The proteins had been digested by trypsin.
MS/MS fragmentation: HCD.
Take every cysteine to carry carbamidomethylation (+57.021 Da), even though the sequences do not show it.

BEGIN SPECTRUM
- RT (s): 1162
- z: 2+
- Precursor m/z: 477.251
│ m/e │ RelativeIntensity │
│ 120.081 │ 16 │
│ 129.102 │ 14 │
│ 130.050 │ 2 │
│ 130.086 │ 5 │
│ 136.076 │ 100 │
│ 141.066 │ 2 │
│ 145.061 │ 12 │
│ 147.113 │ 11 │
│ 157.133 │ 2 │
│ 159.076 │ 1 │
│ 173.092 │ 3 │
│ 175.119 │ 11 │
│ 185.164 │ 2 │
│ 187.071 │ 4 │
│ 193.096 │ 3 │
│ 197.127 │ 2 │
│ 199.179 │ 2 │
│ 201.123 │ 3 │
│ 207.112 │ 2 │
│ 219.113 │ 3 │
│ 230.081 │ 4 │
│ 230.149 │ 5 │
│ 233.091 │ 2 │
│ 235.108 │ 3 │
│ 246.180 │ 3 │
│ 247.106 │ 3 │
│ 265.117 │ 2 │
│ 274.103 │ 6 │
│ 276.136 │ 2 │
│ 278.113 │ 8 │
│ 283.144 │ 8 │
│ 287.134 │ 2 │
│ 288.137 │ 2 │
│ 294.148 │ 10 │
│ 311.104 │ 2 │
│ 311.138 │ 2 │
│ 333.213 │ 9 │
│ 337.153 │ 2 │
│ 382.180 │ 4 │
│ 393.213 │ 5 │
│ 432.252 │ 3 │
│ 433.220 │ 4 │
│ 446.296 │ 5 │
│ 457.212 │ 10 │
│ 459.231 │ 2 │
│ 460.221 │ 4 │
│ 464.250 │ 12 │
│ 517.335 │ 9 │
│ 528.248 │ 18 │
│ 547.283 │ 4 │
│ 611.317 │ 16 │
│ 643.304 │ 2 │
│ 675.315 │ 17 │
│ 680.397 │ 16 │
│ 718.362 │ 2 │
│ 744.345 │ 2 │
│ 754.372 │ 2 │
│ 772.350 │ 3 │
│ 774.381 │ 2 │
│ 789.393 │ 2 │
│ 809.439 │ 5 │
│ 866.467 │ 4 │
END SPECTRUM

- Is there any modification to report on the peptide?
  Modifications to report: none.

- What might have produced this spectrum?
  SGEYALSVK
ID confidence: 99%
Competing matches: none in contention

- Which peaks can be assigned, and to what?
  136.076 -> Y immonium, 680.397 -> y(6), 129.102 -> y(1)-H2O, 145.061 -> b(2), 147.113 -> y(1), 517.335 -> y(5), 333.213 -> y(3), 274.103 -> b(3), 130.086 -> y(1)-NH3, 809.439 -> y(7), 446.296 -> y(4), 866.467 -> y(8), 187.071 -> internal GE, 235.108 -> internal YA, 201.123 -> internal LS, 246.180 -> y(2), 207.112 -> internal YA-CO, 159.076 -> internal GE-CO

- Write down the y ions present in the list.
  y1, y2, y3, y4, y5, y6, y7 and y8.

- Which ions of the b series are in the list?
  b2 and b3.

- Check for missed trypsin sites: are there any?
  Missed cleavages: none.

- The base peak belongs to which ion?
  The peak at m/z 136.076 belongs to Y immonium, i.e. the immonium ion of tyrosine.